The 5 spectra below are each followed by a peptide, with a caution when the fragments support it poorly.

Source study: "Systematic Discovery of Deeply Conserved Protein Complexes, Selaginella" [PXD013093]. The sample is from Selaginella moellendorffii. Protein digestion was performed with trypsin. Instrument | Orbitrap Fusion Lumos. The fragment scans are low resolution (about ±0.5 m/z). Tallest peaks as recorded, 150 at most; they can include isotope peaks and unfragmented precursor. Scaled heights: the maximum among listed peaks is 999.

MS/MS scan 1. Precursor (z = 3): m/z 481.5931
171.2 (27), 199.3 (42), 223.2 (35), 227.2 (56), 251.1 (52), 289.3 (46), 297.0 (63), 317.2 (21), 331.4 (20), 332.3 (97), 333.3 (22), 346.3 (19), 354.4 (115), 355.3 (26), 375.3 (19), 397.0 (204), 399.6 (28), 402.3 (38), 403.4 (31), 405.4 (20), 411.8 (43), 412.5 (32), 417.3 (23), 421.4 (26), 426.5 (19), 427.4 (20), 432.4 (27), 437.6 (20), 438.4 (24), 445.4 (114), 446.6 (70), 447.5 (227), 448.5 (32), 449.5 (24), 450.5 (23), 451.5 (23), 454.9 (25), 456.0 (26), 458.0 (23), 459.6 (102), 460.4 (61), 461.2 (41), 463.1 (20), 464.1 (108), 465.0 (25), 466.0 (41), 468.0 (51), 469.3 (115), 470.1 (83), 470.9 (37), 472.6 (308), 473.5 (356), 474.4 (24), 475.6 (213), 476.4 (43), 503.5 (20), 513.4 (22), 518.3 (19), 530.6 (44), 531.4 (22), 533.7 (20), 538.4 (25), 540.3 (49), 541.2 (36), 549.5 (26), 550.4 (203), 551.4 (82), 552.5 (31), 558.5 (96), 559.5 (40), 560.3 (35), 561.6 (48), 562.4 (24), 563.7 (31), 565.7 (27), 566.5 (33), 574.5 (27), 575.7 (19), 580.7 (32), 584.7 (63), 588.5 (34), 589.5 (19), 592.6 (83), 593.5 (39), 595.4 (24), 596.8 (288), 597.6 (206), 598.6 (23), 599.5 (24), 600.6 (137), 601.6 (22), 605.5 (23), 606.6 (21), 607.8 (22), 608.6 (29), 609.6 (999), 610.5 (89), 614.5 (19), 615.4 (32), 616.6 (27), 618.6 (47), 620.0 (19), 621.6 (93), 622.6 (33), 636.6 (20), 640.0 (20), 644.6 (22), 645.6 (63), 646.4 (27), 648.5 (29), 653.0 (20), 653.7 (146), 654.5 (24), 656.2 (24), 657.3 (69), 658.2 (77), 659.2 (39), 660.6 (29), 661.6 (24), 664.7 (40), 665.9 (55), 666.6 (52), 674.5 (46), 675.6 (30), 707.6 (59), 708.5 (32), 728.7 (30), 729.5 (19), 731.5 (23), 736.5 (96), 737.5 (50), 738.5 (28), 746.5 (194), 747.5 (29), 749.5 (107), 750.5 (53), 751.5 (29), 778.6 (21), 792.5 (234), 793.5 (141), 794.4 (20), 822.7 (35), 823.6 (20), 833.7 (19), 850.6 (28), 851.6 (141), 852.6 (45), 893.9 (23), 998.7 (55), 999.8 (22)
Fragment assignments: 332.3 -> y3 +GKK; 445.4 -> y4 +I; 592.6 -> y5 +F; 707.6 -> y6 +D; 354.4 -> y6²⁺; 822.7 -> y7 +N(+0.98); 447.5 -> y8²⁺ +A; 596.8 -> y11²⁺ +LGE; 653.7 -> y12²⁺ +I; 421.4 -> b4; 550.4 -> b5 +E; 621.6 -> b6 +A; 736.5 -> b7 +N(+0.98); 851.6 -> b8 +D; 551.4 -> b5 13C; 593.5 -> y5 13C; 622.6 -> b6 13C; 708.5 -> y6 13C; 737.5 -> b7 13C; 823.6 -> y7 13C; 852.6 -> b8 13C
Match: HILGEAN(+0.98)DFIGKK
Assignment confidence: almost certain, 98%
Close rivals: -

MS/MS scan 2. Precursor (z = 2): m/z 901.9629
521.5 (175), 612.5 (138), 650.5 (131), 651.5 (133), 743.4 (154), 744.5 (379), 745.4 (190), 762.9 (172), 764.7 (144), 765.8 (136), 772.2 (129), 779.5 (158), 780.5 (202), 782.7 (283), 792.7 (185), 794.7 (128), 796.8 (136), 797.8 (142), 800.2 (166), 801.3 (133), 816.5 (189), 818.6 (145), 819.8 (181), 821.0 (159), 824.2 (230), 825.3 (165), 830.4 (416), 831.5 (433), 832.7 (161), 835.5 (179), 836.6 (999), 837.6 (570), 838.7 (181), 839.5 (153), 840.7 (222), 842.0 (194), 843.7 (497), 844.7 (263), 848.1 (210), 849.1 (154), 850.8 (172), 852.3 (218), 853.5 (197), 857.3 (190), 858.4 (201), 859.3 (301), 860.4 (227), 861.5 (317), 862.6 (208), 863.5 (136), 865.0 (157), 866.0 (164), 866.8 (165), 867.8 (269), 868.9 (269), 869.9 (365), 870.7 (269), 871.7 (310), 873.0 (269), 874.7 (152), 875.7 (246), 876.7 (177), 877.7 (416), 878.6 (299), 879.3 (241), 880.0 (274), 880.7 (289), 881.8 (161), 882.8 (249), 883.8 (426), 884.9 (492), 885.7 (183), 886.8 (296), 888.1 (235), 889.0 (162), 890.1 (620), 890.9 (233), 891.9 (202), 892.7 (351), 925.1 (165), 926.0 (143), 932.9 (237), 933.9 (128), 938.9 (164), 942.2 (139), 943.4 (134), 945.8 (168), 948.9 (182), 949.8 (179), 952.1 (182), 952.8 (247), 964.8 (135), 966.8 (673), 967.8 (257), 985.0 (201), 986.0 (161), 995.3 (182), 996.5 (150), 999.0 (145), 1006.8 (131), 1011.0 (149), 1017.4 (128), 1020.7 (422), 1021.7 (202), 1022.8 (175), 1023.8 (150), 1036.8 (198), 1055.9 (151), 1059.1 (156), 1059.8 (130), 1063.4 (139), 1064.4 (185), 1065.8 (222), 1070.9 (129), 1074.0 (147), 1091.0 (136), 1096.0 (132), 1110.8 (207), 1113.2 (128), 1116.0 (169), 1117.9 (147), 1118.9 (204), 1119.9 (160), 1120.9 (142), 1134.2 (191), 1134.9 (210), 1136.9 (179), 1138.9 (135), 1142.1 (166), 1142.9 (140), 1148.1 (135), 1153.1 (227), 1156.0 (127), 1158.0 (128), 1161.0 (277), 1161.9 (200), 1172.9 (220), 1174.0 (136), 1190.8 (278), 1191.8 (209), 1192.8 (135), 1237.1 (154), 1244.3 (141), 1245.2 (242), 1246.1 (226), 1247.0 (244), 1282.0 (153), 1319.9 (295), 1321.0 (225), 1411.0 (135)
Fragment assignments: 521.5 -> y5; 650.5 -> y6 +E; 779.5 -> y7 +E; 836.6 -> y8 +G; 1020.7 -> y10 +LA; 1190.8 -> y12 +GL; 1319.9 -> y13 +E; 612.5 -> b7; 782.7 -> b9 +GL; 966.8 -> b11 +LA; 1282.0 -> b14 +GEE; 651.5 -> b8-H2O; 764.7 -> b9-H2O; 892.7 -> p-H2O²⁺; 837.6 -> y8 13C; 967.8 -> b11 13C; 1021.7 -> y10 13C; 1191.8 -> y12 13C; 1321.0 -> y13 13C
Match: GIGAAIEGLLAGEEGAAM(+15.99)R selected as M+1
Assignment confidence: highly likely, 95%
Close rivals: -

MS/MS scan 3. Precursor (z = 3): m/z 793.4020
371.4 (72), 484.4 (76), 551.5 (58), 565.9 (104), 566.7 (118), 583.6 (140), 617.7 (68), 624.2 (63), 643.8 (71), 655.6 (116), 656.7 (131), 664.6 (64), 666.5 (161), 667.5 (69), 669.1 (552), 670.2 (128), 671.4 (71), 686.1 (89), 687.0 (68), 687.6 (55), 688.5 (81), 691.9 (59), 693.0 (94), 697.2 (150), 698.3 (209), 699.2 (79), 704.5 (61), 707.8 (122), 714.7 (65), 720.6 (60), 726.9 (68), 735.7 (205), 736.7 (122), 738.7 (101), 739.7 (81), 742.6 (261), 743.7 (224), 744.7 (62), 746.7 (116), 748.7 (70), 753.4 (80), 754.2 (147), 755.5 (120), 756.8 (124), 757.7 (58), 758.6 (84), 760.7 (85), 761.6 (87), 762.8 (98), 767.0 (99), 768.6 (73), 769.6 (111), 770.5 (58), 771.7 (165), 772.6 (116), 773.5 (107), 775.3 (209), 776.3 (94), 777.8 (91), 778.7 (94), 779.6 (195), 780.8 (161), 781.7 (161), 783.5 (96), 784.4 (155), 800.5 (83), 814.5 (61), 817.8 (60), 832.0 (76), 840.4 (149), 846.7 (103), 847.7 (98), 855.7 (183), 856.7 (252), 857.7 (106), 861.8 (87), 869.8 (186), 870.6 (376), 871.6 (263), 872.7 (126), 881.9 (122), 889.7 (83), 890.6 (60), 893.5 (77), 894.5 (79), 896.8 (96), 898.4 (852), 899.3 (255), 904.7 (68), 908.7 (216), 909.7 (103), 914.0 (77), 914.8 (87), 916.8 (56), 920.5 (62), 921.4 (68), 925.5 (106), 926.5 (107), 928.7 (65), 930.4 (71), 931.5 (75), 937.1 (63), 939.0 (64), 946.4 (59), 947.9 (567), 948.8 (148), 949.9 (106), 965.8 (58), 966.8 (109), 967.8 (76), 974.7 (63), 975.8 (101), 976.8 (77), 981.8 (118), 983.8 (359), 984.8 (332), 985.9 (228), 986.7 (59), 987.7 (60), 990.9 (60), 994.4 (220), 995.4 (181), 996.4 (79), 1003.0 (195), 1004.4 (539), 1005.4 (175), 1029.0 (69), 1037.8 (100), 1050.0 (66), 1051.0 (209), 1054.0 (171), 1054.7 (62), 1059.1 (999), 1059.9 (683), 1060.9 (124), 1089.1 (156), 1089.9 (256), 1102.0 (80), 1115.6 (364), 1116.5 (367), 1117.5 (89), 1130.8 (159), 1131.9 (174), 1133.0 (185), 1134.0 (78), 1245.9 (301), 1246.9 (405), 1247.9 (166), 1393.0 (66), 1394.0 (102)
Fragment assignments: 698.3 -> y12²⁺; 898.4 -> y16²⁺; 947.9 -> y17²⁺ +V; 1004.4 -> y18²⁺ +L; 1054.0 -> y19²⁺ +V; 1089.9 -> y20²⁺ +A; 1133.0 -> y21²⁺ +S; 371.4 -> b4; 484.4 -> b5 +L; 983.8 -> b10; 800.5 -> b15²⁺; 914.8 -> b17²⁺ +LD; 1051.0 -> b20²⁺ +AAM; 1116.5 -> b21²⁺ +M
Match: ISAVLVGMDPTKQ(+0.98)EELDAAMMK
Assignment confidence: highly likely, 90%
Close rivals: -

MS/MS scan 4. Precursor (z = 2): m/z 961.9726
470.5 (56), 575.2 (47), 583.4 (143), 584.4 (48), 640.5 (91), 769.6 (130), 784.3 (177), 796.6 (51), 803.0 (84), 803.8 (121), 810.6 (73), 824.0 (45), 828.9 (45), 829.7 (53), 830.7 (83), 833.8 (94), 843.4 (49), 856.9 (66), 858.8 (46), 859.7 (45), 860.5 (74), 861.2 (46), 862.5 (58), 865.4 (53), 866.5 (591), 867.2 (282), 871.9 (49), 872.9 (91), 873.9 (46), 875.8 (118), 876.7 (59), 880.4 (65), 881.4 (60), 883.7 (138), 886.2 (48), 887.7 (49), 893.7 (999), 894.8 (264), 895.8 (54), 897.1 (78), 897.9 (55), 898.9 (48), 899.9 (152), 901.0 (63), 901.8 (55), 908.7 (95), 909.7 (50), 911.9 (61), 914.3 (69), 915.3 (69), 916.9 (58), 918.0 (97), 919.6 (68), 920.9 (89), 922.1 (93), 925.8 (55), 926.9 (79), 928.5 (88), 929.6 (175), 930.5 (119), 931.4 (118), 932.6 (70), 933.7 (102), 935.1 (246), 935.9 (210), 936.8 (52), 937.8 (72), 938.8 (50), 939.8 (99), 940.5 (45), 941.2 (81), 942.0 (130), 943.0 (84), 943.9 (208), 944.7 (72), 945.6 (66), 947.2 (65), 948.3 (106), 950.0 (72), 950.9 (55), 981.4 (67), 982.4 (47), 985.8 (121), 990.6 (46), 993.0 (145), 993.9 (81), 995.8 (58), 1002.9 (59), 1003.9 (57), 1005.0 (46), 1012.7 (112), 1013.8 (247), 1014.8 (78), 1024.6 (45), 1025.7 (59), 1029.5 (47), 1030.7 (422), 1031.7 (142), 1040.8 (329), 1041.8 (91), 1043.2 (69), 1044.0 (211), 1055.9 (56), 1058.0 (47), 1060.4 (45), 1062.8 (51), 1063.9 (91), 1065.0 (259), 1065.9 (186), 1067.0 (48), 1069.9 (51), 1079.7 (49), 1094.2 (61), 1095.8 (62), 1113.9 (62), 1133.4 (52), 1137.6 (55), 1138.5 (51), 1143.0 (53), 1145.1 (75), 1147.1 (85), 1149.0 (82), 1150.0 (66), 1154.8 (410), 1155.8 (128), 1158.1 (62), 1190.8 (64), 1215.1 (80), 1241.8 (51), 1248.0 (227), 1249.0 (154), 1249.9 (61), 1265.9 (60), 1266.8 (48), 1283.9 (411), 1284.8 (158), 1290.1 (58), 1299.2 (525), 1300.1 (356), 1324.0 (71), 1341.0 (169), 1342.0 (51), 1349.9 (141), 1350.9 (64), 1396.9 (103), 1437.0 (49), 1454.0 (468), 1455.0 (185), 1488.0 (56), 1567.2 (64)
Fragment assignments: 583.4 -> y4; 796.6 -> y6 +NV; 893.7 -> y7 +P; 1040.8 -> y8 +F; 1154.8 -> y9 +N; 1283.9 -> y10 +E; 1396.9 -> y11 +L; 1454.0 -> y12 +G; 784.3 -> y13²⁺ +I; 833.8 -> y14²⁺ +V; 933.7 -> y16²⁺ +AE; 470.5 -> b5; 640.5 -> b7 +GL; 769.6 -> b8 +E; 883.7 -> b9 +N; 1030.7 -> b10 +F; 1241.8 -> b12 +PN; 1341.0 -> b13 +V; 1488.0 -> b14 +M(+15.99); 1265.9 -> y10-H2O; 1012.7 -> b10-H2O; 1013.8 -> b10-NH3; 1324.0 -> b13-NH3; 584.4 -> y4 13C; 894.8 -> y7 13C; 1014.8 -> b10-NH3 13C; 1031.7 -> b10 13C; 1041.8 -> y8 13C; 1155.8 -> y9 13C; 1284.8 -> y10 13C; 1342.0 -> b13 13C; 1455.0 -> y12 13C
Match: GAEVIGLENFPNVM(+15.99)AW(+31.99)K
Assignment confidence: highly likely, 85%
Close rivals: none of these - less likely, 15%

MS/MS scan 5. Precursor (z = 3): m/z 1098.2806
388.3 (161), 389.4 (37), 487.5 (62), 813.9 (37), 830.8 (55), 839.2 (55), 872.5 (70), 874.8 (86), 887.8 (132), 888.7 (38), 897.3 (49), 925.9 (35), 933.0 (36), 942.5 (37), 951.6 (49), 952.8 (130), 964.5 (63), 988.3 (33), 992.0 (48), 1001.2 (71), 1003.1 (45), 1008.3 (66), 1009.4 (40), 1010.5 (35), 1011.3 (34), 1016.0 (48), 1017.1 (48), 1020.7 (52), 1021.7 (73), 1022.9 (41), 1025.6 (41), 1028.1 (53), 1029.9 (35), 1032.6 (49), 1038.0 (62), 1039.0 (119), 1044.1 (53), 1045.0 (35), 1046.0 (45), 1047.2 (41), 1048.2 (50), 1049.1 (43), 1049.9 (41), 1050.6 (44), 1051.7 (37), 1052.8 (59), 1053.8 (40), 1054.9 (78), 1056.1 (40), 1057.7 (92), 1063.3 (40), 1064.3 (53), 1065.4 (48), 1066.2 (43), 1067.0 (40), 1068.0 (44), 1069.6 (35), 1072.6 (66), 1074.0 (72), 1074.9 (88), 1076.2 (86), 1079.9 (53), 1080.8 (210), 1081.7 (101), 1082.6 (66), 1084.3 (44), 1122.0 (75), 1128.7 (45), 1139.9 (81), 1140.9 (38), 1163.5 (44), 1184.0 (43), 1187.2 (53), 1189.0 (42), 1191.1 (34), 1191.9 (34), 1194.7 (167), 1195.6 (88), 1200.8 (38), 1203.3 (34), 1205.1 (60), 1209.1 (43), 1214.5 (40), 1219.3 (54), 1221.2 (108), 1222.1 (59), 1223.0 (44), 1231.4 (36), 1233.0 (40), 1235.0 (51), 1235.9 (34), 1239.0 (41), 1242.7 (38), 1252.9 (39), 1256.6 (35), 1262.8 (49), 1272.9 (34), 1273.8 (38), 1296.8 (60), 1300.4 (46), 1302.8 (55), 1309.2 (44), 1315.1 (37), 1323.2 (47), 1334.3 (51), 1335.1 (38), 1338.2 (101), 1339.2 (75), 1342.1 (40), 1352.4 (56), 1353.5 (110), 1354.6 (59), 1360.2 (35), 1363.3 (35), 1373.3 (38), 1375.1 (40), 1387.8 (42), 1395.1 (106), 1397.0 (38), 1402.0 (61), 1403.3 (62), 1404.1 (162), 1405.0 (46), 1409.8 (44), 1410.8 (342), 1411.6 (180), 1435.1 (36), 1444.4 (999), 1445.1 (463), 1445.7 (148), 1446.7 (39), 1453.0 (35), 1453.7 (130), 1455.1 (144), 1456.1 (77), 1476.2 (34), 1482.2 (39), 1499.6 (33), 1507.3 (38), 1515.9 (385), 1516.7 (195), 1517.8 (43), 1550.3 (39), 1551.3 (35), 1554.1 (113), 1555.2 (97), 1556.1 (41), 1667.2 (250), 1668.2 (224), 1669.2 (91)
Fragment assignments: 388.3 -> y4; 487.5 -> y5 +V; 830.8 -> y8 +ELT; 887.8 -> y9 +G; 1189.0 -> y12 +STI; 874.8 -> b8; 1554.1 -> b14; 1667.2 -> b15 +L; 1194.7 -> b23-H2O²⁺; 1455.1 -> b13 or y15-NH3; 389.4 -> y4 13C; 888.7 -> y9 13C; 1555.2 -> b14 13C; 1668.2 -> b15 13C
Match: IVPPLPQEYFGNVVLPGLAVSTIGELTVPGSK selected as M+1
Assignment confidence: more likely than not, 70%
Close rivals: none of these - less likely, 30%